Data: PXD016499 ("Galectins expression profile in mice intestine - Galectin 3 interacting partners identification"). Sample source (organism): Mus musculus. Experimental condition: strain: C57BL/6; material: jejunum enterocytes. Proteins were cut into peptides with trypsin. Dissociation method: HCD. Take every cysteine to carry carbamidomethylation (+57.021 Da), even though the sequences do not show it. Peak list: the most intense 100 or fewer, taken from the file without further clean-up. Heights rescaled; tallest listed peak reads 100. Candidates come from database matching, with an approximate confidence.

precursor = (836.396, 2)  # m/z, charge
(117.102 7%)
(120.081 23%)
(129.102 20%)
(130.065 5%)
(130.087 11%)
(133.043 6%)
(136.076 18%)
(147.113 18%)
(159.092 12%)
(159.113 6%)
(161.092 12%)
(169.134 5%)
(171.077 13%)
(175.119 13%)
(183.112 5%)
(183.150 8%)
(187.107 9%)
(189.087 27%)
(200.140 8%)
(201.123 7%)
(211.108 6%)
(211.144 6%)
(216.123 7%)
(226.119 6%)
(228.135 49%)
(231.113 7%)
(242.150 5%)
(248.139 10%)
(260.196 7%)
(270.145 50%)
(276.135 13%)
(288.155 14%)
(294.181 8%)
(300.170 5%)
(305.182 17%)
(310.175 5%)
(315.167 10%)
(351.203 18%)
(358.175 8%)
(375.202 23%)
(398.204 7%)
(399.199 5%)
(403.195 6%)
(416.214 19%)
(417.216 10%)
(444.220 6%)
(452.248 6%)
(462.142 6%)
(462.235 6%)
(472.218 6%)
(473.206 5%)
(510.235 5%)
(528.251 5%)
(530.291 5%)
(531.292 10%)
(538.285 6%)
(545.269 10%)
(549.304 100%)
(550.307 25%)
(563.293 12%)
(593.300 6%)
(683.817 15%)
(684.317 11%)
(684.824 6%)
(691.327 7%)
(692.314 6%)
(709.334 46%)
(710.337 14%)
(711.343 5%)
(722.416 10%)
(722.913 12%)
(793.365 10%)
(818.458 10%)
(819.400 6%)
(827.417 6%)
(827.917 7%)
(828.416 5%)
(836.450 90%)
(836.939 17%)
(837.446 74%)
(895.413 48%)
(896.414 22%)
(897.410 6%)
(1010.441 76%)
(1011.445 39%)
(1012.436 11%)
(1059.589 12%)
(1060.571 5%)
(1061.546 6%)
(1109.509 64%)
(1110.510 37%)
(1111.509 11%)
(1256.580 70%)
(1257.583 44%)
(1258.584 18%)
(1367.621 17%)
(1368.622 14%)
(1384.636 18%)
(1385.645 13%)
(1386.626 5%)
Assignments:
ion	m/z
y1 +K	147.113
y2 +F	294.181
y3 +G	351.203
y4 +T	452.248
y5 +P	549.304
y6 +C	709.334
y7 +W	895.413
y8 +D	1010.441
y9 +V	1109.509
y10 +F	1256.580
y11 +Q	1384.636
b2 +TS	189.087
b3 +V	288.155
b4 +Q	416.214
y1-H2O	129.102
y1-NH3	130.087
y5-H2O	531.292
y6-H2O	691.327
y6-NH3	692.314
y11-NH3	1367.621
y11-H2O++	683.817
b2-H2O	171.077
b3-H2O	270.145
b4-H2O	398.204
b5-H2O	545.269
a2	161.092
internal SV-CO	159.113
internal SV	187.107
internal VQ-CO	200.140
internal VQ	228.135
internal QF-CO	248.139
internal QF	276.135
internal SVQ	315.167
internal VQF	375.202
internal PTGF	403.195
internal DWC	462.142
internal SVQF	462.235
imm. F	120.081
imm. C(cam)	133.043
imm. W	159.092
b4 iso1	417.216
y5 iso1	550.307
y11-H2O++ iso1	684.317
y11-H2O++ iso2	684.824
y6 iso1	710.337
y6 iso2	711.343
y7 iso1	896.414
y7 iso2	897.410
y8 iso1	1011.445
y9 iso1	1110.510
y9 iso2	1111.509
y10 iso1	1257.583
y10 iso2	1258.584
y11-NH3 iso1	1368.622
y11 iso1	1385.645
Top hit: TSVQFVDWCPTGFK, firm, 99%
Modifications: only the fixed ones
Chemical formula: C77H110N18O22S
Theoretical neutral mass: 1670.7763 Da
Bonds covered: 12 of 13
Protein match: Tubulin alpha chain-like 3 (Tubal3, Q3UX10)
Residues: 346-359
Organism: Mus musculus
Measured neutral mass: 1670.777 Da